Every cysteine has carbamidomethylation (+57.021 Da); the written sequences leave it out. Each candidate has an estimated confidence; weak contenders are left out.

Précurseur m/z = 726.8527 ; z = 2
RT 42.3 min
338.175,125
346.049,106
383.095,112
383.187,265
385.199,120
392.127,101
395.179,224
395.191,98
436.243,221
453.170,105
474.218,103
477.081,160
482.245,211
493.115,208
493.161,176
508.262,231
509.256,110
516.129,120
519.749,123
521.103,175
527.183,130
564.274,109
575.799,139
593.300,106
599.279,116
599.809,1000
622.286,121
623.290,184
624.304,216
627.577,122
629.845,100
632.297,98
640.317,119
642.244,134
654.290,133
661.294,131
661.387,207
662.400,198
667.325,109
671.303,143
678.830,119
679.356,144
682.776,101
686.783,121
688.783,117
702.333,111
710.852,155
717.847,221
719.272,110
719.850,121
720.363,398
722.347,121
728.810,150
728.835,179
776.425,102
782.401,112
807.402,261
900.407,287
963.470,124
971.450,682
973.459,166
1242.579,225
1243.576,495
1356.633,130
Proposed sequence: PIGDVATQYFADR (75%)
Measured neutral mass: 1451.691 Da
Labelled peaks: b4 at 383.19, y5-NH3 at 654.29, y5 at 671.30, precursor-H2O(2+) at 717.85, b8 at 782.40, y7 at 900.41, y8 at 971.45, y11 at 1242.58

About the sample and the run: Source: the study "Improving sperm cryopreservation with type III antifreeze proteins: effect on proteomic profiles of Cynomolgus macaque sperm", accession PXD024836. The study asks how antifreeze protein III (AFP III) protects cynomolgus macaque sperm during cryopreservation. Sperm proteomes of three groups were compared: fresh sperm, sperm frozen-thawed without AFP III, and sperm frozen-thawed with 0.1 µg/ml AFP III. The enzyme used for digestion was trypsin. The spectra were recorded on timsTOF Pro.